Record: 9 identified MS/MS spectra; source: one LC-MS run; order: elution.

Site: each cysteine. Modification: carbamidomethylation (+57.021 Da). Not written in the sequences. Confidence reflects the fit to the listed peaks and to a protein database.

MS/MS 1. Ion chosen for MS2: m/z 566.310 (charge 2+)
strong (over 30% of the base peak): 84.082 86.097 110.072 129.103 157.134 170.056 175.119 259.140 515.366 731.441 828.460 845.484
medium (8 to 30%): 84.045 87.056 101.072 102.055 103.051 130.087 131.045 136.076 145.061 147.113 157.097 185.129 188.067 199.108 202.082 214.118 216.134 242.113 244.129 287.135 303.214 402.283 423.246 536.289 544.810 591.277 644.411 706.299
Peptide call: [+43.0058]-SGVNSELVKR 0.99
Fragment ions:
84.045  immonium E-H2O
84.082  immonium K-NH3
86.097  immonium L/I
87.056  immonium N
102.055  immonium E
103.051  a1
129.103  int(GV-CO)
131.045  b1
157.097  int(GV)
170.056  b2-H2O
175.119  y1
188.067  b2
202.082  int(NS)
214.118  int(VN)
259.140  a3
287.135  b3
303.214  y2
402.283  y3
423.246  y7 2+
515.366  y4
644.411  y5
731.441  y6
828.460  y7-NH3
845.484  y7

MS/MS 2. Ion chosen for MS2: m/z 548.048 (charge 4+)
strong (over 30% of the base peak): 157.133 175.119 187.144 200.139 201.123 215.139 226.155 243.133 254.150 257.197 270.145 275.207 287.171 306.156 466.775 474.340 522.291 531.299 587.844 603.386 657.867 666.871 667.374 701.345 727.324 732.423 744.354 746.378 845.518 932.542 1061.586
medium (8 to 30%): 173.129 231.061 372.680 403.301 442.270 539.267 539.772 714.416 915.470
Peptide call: [+43.0058]-KKVDDDLGTIESLEEAKKK 0.99
Fragment ions:
173.129  int(SL-CO)
187.144  int(TI-CO)
200.139  b3 2+
201.123  int(SL)
215.139  int(TI)
231.061  int(DD)
243.133  int(IE)
257.197  y2-H2O
275.207  y2
306.156  b5-H2O 2+
372.680  b6 2+
403.301  y3
466.775  y8 2+
474.340  y4
522.291  y9-H2O 2+
531.299  y9 2+
587.844  y10 2+
603.386  y5
657.867  y12-H2O 2+
666.871  y12 2+
667.374  y12 2+ M+1
714.416  y6-H2O
727.324  b6-NH3
732.423  y6
744.354  b6
845.518  y7
932.542  y8
1061.586  y9

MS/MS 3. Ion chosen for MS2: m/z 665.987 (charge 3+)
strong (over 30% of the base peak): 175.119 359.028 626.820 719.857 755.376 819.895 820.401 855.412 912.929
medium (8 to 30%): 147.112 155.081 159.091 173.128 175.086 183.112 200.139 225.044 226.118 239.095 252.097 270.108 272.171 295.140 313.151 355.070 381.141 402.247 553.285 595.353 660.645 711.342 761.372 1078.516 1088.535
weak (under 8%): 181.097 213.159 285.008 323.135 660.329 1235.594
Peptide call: [+43.0058]-KDAEAWFTSRTEELNR 0.99
Fragment ions:
159.091  immonium W
175.119  y1
270.108  b2-NH3
402.247  y3
553.285  y9 2+
626.820  y10 2+
660.329  y5
711.342  y11-NH3 2+
719.857  y11 2+
755.376  y12 2+
761.372  y6
819.895  y13 2+
820.401  y13 2+ M+1
855.412  y14 2+
912.929  y15 2+
1088.535  y9-NH3
1235.594  b10

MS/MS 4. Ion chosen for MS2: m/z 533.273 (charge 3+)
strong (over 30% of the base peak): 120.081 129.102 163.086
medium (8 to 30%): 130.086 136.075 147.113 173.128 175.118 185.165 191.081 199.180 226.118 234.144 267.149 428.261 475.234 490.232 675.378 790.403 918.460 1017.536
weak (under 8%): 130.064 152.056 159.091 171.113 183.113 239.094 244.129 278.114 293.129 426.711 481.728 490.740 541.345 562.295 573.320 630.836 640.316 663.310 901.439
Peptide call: [+43.0058]-FFDKVQDLGRDSK 0.99
Fragment ions:
120.081  immonium F
129.102  y1-H2O
130.086  y1-NH3
147.113  y1
163.086  a1
171.113  int(LG)
191.081  b1
234.144  y2
244.129  int(DK)
562.295  y5
573.320  y10 2+
630.836  y11 2+
663.310  b5-NH3
675.378  y6
790.403  y7
901.439  y8-NH3
918.460  y8
1017.536  y9

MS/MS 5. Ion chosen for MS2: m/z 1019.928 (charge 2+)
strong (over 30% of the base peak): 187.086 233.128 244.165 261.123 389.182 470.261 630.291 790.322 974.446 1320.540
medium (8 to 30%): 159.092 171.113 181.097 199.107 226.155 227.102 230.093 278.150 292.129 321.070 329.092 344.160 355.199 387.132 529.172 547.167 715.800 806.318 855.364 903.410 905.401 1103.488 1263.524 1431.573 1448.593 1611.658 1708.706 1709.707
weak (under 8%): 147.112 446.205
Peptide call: [+43.0058]-WTPYQGCEALCCPEPK 0.99
Fragment ions:
147.112  y1
159.092  immonium W
171.113  int(TP-CO)
181.097  int(TP-H2O)
199.107  int(TP)
226.155  y2-H2O
227.102  int(PE)
230.093  b1
233.128  int(PY-CO)
244.165  y2
261.123  int(PY)
292.129  int(YQ)
321.070  int(CC)
355.199  y3-H2O
387.132  int(CPE)
389.182  int(PYQ)
446.205  int(PYQG)
470.261  y4
547.167  int(CCPE)
630.291  y5
715.800  y12-H2O 2+
790.322  y6
903.410  y7
974.446  y8
1103.488  y9
1263.524  y10
1320.540  y11
1431.573  y12-NH3
1448.593  y12
1611.658  y13
1708.706  y14
1709.707  y14 M+1

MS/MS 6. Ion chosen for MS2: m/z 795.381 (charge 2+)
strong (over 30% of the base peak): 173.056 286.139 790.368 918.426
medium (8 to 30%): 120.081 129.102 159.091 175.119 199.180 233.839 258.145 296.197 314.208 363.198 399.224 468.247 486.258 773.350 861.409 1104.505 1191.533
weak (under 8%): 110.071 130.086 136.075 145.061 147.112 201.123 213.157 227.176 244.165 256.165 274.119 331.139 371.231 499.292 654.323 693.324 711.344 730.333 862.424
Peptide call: [+43.0058]-ELISWGAPGSADSTR 0.99
Fragment ions:
145.061  a1
159.091  immonium W
173.056  b1
175.119  y1
199.180  int(LI-CO)
201.123  int(IS)
227.176  int(LI)
258.145  a2
274.119  int(SW)
286.139  b2
296.197  int(LIS-H2O)
314.208  int(LIS)
331.139  int(SWG)
363.198  y3
371.231  a3
399.224  b3
468.247  b4-H2O
486.258  b4
654.323  b5-H2O
711.344  b6-H2O
773.350  y8-NH3
790.368  y8
861.409  y9
918.426  y10
1104.505  y11
1191.533  y12

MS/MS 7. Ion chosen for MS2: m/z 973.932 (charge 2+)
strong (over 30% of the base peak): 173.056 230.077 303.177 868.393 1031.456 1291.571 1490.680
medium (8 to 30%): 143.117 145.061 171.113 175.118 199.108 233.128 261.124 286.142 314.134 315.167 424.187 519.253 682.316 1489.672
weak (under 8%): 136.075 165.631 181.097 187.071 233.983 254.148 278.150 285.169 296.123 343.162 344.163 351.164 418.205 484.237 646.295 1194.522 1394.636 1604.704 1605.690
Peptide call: [+43.0058]-EGIDPTPYYWYTDQR 0.99
Fragment ions:
136.075  immonium Y
143.117  int(GI-CO)
145.061  a1
171.113  int(GI)
173.056  b1
175.118  y1
181.097  int(PT-H2O)
199.108  int(PT)
230.077  b2
233.128  int(PY-CO)
261.124  int(PY)
285.169  y2-H2O
286.142  int(GID)
296.123  int(DPT-H2O)
303.177  y2
314.134  int(DPT)
315.167  a3
343.162  b3
418.205  y3
424.187  int(PYY)
519.253  y4
646.295  y9 2+
682.316  y5
868.393  y6
1031.456  y7
1194.522  y8
1291.571  y9
1489.672  y11
1490.680  y11 M+1
1604.704  y12

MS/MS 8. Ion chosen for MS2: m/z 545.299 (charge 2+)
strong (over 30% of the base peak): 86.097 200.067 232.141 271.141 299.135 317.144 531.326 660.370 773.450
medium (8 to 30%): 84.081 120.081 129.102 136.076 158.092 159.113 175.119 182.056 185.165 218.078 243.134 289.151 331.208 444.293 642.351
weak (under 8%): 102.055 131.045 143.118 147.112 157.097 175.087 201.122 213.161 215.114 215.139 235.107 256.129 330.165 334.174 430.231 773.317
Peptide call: [+43.0058]-SSVLESLVGR 0.99
Fragment ions:
86.097  immonium L/I
102.055  immonium E
129.102  int(VG-CO)
131.045  b1
157.097  int(VG)
158.092  y1-NH3
175.119  y1
185.165  int(VL-CO)
200.067  b2-H2O
201.122  int(SL)
213.161  int(VL)
215.114  y2-NH3
215.139  int(LE-CO)
218.078  b2
232.141  y2
243.134  int(LE)
289.151  a3
299.135  b3-H2O
317.144  b3
330.165  int(LES)
331.208  y3
430.231  b4
444.293  y4
531.326  y5
642.351  y6-H2O
660.370  y6
773.450  y7

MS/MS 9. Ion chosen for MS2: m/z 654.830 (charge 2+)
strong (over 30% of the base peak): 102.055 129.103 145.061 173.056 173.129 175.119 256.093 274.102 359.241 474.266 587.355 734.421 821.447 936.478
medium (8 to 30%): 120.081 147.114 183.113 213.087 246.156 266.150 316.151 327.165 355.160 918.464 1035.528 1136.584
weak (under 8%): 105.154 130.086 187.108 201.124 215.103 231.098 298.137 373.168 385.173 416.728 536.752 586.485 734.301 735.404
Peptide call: [+43.0058]-ETVDSFLDLAR 0.90
Fragment ions:
102.055  immonium E
120.081  immonium F
145.061  a1
173.056  b1
173.129  int(TV-CO)
175.119  y1
183.113  int(TV-H2O)
187.108  int(VD-CO)
201.124  int(TV)
215.103  int(VD)
246.156  y2
256.093  b2-H2O
274.102  b2
298.137  int(TVD-H2O)
316.151  int(TVD)
355.160  b3-H2O
359.241  y3
373.168  b3
474.266  y4
587.355  y5
734.421  y6
821.447  y7
918.464  y8-H2O
936.478  y8
1035.528  y9
1136.584  y10

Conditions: The sample material stems from Homo sapiens. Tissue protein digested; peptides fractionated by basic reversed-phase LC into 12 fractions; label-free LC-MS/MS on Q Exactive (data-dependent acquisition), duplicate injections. Recorded for this sample: material: lung tissue; clinical group: lung squamous cell carcinoma tumor; method: label-free LC-MS/MS, Q Exactive, basic reversed-phase fractionation; fraction: bRPLC fraction 03. The peptides result from digestion with trypsin. Fragmentation | HCD.